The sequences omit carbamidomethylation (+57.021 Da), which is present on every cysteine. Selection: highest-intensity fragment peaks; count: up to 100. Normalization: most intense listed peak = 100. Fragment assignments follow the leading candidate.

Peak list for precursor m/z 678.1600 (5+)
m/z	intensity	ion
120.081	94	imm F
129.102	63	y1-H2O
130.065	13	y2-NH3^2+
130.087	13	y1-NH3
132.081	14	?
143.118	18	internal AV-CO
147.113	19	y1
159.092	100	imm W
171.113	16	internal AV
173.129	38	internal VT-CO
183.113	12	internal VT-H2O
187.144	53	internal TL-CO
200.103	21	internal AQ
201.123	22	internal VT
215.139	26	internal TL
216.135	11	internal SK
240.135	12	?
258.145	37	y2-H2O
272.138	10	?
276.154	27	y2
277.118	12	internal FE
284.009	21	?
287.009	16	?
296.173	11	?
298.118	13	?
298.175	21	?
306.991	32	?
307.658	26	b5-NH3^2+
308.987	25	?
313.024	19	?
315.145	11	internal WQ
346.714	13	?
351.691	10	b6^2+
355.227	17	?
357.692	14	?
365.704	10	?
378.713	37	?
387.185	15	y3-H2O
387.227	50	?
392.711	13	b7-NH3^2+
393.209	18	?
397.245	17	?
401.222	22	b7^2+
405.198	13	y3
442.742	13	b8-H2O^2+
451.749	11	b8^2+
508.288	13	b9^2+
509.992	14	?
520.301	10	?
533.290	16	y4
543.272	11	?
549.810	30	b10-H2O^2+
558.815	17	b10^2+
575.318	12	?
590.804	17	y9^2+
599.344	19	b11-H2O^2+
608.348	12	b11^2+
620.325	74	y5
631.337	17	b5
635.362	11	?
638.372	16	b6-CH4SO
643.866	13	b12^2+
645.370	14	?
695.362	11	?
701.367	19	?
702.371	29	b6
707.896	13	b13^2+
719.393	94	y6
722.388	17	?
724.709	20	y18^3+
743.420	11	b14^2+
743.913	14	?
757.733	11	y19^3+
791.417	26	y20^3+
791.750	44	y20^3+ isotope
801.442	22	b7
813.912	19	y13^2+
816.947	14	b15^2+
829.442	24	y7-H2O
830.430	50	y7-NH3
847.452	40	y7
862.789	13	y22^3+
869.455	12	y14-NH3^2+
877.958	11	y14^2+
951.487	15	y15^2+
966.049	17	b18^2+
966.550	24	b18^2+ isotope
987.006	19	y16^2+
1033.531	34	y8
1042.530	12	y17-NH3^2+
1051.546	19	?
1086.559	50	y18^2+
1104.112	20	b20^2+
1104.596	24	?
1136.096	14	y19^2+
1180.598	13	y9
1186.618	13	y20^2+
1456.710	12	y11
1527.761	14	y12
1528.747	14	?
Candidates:
- RKM(+15.99)AQAVTLTVAQAFKVAFEFWQVSKEEK [90%]
PTMs: oxidation on M3
Monoisotopic mass: 3385.7857 Da
Intensity explained: 75%
Protein match: Low density lipoprotein receptor adapter protein 1 (LDLRAP1, Q5SW96)
Residues: 151-179
Taxon: Homo sapiens

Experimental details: Sample from Homo sapiens. The enzyme used for digestion was trypsin. For these spectra the fragmentation method was HCD.